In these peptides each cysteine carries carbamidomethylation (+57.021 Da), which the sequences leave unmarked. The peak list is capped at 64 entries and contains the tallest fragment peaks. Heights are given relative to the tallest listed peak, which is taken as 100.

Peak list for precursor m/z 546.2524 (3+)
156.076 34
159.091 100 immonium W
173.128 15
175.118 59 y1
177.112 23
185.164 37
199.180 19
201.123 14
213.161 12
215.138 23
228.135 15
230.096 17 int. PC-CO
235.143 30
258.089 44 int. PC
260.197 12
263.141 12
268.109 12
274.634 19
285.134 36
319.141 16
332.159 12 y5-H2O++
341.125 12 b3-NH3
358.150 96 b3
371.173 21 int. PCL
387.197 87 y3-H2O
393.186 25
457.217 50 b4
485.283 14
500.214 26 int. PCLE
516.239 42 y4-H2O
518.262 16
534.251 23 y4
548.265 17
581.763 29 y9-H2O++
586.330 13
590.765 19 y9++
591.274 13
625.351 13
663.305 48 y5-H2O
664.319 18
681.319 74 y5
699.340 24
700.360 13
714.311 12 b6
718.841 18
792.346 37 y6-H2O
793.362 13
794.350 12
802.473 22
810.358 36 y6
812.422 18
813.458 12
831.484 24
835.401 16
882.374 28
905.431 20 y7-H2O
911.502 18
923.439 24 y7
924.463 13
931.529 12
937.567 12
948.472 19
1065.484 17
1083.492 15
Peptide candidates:
  NGWVPCLEFETER - firm
Molecular formula: C72H105N19O23S
Matched intensity: 54%
Bond coverage: 7 of 12
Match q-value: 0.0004
Protein match: Ribulose bisphosphate carboxylase small subunit, chloroplastic (LOC107771723, Q84QE5)
Order not fixed by the main ion series: N1-W3, P5-C6, E10-E12

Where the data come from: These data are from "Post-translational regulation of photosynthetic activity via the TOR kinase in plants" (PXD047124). Derived from Nicotiana benthamiana. Conditions of this sample: material: leaf; treatment: AZD-8055 (TOR inhibitor); dose: 10 µM. Protein digestion was performed with trypsin. Spectra were acquired by HCD fragmentation; the instrument was Q Exactive.